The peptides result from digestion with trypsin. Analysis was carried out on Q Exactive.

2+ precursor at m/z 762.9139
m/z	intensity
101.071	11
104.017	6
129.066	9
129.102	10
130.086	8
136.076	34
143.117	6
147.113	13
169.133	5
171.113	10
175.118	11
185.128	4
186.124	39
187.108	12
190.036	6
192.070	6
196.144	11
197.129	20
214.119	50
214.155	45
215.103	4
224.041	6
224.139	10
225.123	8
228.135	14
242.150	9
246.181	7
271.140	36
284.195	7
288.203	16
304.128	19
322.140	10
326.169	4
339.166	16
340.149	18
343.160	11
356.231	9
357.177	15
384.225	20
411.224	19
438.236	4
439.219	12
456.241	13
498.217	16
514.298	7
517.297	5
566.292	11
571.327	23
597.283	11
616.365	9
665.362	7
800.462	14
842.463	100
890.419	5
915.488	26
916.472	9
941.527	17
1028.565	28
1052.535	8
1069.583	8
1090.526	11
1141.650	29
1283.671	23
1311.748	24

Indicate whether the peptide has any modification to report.
No, nothing to report.

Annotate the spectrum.
101.071 [a1], 129.102 [y1-H2O], 130.086 [y1-NH3], 147.113 [y1], 214.155 [a2], 224.139 [b2-H2O], 225.123 [b2-NH3], 242.150 [b2], 246.181 [y2], 326.169 [internal VPE], 339.166 [b3-H2O], 340.149 [b3-NH3], 343.160 [internal DVQ], 357.177 [b3], 438.236 [b4-H2O], 439.219 [b4-NH3], 456.241 [b4], 498.217 [internal PEVGD], 517.297 [y5], 566.292 [b5-H2O], 597.283 [internal PEVGDV], 616.365 [y6], 665.362 [b6-H2O], 842.463 [y8], 941.527 [y9], 1069.583 [y10], 1283.671 [y12]

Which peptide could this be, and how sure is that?
QIDVQVPEVGDVVK [high, 99%]

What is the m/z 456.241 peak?
The signal at m/z 456.241 is annotated b4: the first 4 residues (QIDV), charge 1+.

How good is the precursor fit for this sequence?
The theoretical m/z is 762.9170, which gives an error of -4.1 ppm.

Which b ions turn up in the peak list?
b2, b3 and b4.

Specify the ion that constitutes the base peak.
Ion: y8. m/z: 842.463. Corresponds to the last 8 residues (PEVGDVVK), charge 1+.